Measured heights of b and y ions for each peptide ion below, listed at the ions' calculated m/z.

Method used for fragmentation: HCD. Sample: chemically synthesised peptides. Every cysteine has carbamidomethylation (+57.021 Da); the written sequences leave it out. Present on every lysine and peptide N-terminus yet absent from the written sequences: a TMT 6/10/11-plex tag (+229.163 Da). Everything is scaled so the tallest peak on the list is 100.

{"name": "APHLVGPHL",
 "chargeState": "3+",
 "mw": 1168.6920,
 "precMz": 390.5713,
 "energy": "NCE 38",
 "x": [132.102, 268.163, 269.161, 301.207, 324.705, 366.214, 374.239, 398.260, 402.750, 423.235, 522.303, 535.319, 635.388, 648.403, 804.493],
 "y": [2, 90, 29, 100, 20, 10, 3, 45, 9, 12, 8, 47, 2, 3, 1],
 "assignment": ["y1", "b3++", "y2", "b1", "b4++", "y3", "b5++", "b2", "b6++", "y4", "y5", "b3", "y6", "b4", "b6"]}

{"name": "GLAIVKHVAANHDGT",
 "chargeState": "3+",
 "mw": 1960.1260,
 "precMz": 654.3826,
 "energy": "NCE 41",
 "x": [120.066, 287.192, 400.276, 429.173, 471.313, 520.865, 543.216, 584.397, 589.395, 614.253, 638.929, 674.447, 683.465, 685.290, 709.966, 766.987],
 "y": [3, 14, 17, 16, 33, 100, 2, 37, 100, 2, 43, 36, 18, 3, 14, 31],
 "assignment": ["y1", "b1", "b2", "y4", "b3", "b6++", "y5", "b4", "b7++", "y6", "b8++", "b9++", "b5", "y7", "b10++", "b11++"]}

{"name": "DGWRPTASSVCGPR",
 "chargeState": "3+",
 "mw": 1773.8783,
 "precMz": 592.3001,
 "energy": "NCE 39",
 "x": [175.119, 272.172, 294.650, 329.193, 345.197, 372.703, 402.219, 471.753, 489.224, 507.272, 516.251, 550.788, 588.298, 594.301, 643.838, 675.324, 687.341, 715.852, 723.854, 752.364, 762.356, 833.393, 934.441, 1031.494],
 "y": [59, 16, 8, 19, 40, 76, 25, 8, 15, 5, 10, 11, 57, 72, 29, 18, 7, 100, 24, 31, 40, 35, 17, 60],
 "assignment": ["y1", "y2", "y5++", "y3", "b1", "b4++", "b2", "b6++", "y4", "b7++", "y10++", "b8++", "b3", "y11++", "b10++", "y6", "y12++", "y13++", "b11++", "b12++", "y7", "y8", "y9", "y10"]}

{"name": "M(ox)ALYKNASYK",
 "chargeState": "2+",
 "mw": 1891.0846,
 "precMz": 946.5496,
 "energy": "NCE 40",
 "x": [376.276, 377.206, 448.243, 539.339, 561.327, 584.858, 626.371, 666.390, 697.408, 722.932, 758.450, 811.451, 1168.709, 1331.772, 1444.856, 1515.894],
 "y": [100, 22, 24, 73, 9, 17, 71, 15, 52, 21, 35, 79, 45, 32, 12, 27],
 "assignment": ["y1", "b1", "b2", "y2", "b3", "y6++", "y3", "y7++", "y4", "y8++", "y9++", "y5", "y6", "y7", "y8", "y9"]}

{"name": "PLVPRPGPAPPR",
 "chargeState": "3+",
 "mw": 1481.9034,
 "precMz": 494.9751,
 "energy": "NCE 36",
 "x": [175.119, 185.116, 269.161, 272.172, 297.672, 346.198, 369.224, 396.768, 440.307, 445.295, 472.775, 473.805, 522.309, 537.314, 539.375, 557.850, 578.851, 594.336, 606.377, 654.903, 691.389, 944.542, 1043.611, 1114.693],
 "y": [51, 2, 12, 7, 2, 14, 23, 53, 42, 3, 15, 25, 11, 25, 68, 100, 30, 24, 11, 17, 97, 5, 2, 2],
 "assignment": ["y1", "y3++", "y5++", "y2", "y6++", "y7++", "y3", "b5++", "b2", "b6++", "y9++", "b7++", "y10++", "y5", "b3", "b9++", "y11++", "y6", "b10++", "b11++", "y7", "y9", "y10", "b9"]}

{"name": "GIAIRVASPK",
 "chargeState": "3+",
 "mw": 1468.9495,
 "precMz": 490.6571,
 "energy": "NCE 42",
 "x": [237.168, 280.684, 287.192, 316.202, 370.753, 376.276, 400.276, 420.287, 443.787, 455.805, 471.313, 473.328, 499.321, 500.329, 535.848, 547.848, 560.361, 584.397, 592.390, 631.398, 730.466, 910.604, 997.636],
 "y": [23, 2, 20, 14, 34, 47, 37, 2, 2, 6, 100, 90, 8, 4, 7, 3, 29, 27, 3, 29, 13, 1, 1],
 "assignment": ["y2++", "y3++", "b1", "y4++", "b5++", "y1", "b2", "b6++", "y6++", "b7++", "b3", "y2", "b8++", "y7++", "y8++", "b9++", "y3", "b4", "y9++", "y4", "y5", "b7", "b8"]}

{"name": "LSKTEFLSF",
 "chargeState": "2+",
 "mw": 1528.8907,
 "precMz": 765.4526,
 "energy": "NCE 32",
 "x": [166.086, 253.118, 343.254, 430.286, 444.800, 509.321, 582.855, 639.397, 682.913, 787.544, 888.592, 1017.634, 1100.619, 1164.703, 1187.651, 1277.787],
 "y": [3, 6, 10, 3, 5, 54, 83, 100, 60, 2, 1, 5, 2, 4, 10, 3],
 "assignment": ["y1", "y2", "b1", "b2", "b4++", "b5++", "b6++", "b7++", "b8++", "b3", "b4", "b5", "y7", "b6", "y8", "b7"]}

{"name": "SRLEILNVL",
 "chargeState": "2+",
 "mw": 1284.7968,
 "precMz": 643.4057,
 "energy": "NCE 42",
 "x": [132.102, 231.170, 317.202, 358.219, 414.761, 471.303, 473.303, 528.324, 577.858, 586.387, 715.430, 828.514, 941.598, 969.609, 1055.641],
 "y": [7, 9, 2, 88, 27, 41, 5, 100, 5, 2, 21, 11, 8, 1, 21],
 "assignment": ["y1", "y2", "b1", "b4++", "b5++", "b6++", "b2", "b7++", "b8++", "b3", "b4", "b5", "b6", "y8", "b7"]}

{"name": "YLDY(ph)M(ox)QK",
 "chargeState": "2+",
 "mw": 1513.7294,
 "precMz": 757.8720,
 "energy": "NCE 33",
 "x": [376.276, 393.234, 504.334, 506.318, 561.759, 621.345, 651.370, 864.374, 894.399, 1009.426, 1011.410, 1122.510, 1139.468],
 "y": [42, 76, 18, 43, 2, 100, 5, 15, 20, 10, 3, 14, 4],
 "assignment": ["y1", "b1", "y2", "b2", "y6++", "b3", "y3", "b4", "y4", "y5", "b5", "y6", "b6"]}

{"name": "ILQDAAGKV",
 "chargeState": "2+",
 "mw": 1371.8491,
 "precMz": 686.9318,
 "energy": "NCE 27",
 "x": [343.254, 456.338, 475.344, 532.366, 584.397, 603.403, 628.392, 674.440, 699.424, 770.461, 789.467, 841.498, 898.520, 917.525, 1030.609],
 "y": [93, 48, 7, 24, 26, 18, 54, 100, 95, 13, 24, 14, 4, 27, 45],
 "assignment": ["b1", "b2", "y2", "y3", "b3", "y4", "b8++", "y5", "b4", "b5", "y6", "b6", "b7", "y7", "y8"]}